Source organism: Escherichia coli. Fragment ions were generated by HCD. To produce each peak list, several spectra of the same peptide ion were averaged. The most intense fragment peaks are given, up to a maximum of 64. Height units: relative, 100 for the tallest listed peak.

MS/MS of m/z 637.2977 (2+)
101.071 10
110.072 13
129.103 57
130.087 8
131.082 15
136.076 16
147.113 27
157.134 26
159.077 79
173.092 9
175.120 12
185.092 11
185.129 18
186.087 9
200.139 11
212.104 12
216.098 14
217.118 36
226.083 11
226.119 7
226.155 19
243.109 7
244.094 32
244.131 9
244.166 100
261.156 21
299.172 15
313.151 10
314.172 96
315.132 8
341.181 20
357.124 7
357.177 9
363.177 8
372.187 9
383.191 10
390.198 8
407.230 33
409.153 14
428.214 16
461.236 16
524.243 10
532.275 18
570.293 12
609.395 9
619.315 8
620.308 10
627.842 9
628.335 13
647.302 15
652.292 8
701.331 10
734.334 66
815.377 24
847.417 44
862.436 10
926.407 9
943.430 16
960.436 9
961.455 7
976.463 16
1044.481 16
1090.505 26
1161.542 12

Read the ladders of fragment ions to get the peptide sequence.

The neutral mass of the precursor (m/z 637.2977, 2+) is 1272.581 Da.

From a start of water plus a proton (19.018), the y ions read from the C-terminal end:
y1 147.113: +128.095 = K
y2 244.166: +97.053 = P
y3 407.230: +163.064 = Y
y4 570.293: +163.063 = Y
y5 701.331: +131.038 = M
y6 815.377: +114.046 = N
y7 943.430: +128.053 = Q
y8 1044.481: +101.051 = T
From: last y ion; to: whole peptide (MH+); difference: 229.11 = possibly Q + T

That gives [229.11]TQNMYYPK; these steps do not settle the rest.

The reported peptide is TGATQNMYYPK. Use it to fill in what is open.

- TGA: calculated 229.106, observed 229.11
Total: 1272.581 Da calculated, 1272.581 Da from the precursor.

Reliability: 99%
Fragment annotation: 101.071 is Q immonium, 129.103 is y1-H2O, 130.087 is y1-NH3, 131.082 is a2, 136.076 is Y immonium, 147.113 is y1, 159.077 is b2, 212.104 is b3-H2O, 226.155 is y2-H2O, 244.166 is y2, 313.151 is b4-H2O, 407.230 is y3, 409.153 is int NMY, 570.293 is y4, 701.331 is y5, 815.377 is y6, 926.407 is y7-NH3, 943.430 is y7, 1044.481 is y8